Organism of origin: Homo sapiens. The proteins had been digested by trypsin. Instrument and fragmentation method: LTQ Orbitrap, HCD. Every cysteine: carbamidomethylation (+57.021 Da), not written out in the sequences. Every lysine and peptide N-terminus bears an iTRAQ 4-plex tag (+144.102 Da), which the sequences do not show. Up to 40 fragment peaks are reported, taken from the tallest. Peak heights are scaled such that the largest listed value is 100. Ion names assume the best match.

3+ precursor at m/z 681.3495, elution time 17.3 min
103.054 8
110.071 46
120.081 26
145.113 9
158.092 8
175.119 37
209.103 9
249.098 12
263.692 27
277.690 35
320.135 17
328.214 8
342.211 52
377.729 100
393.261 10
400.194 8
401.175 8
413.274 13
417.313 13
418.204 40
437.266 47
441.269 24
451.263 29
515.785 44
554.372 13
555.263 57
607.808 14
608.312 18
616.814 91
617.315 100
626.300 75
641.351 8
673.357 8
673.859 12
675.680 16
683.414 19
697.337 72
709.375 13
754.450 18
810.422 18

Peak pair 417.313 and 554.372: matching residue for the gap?
The observed gap, 137.059, agrees with the residue mass of histidine (H), 137.059.

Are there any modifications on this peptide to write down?
Modifications to report: none.

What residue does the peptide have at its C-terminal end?
Arginine, i.e. R.

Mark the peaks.
  175.119 y1 +R
  418.204 y3 +QD
  555.263 y4 +H
  626.300 y5 +A
  697.337 y6 +A
  810.422 y7 +L
  417.313 b1 +K
  554.372 b2 +H
  277.690 b2^2+
  683.414 b3 +E
  342.211 b3^2+
  754.450 b4 +A
  377.729 b4^2+
  451.263 b5^2+ +F
  515.785 b6^2+ +E
  616.814 b8^2+ +SD
  673.357 b9^2+ +L
  158.092 y1-17
  400.194 y3-18
  401.175 y3-17
  607.808 b8-18^2+
  608.312 b8-17^2+
  675.680 p-17^3+
  209.103 int AH
  110.071 Imm-H
  120.081 Imm-F
  617.315 b8^2+ M+1
  673.859 b9^2+ M+1

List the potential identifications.
- KHEAFESDLAAHQDR (prob. 99%)

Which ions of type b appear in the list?
b1, b2, b3, b4, b5, b6, b8 and b9.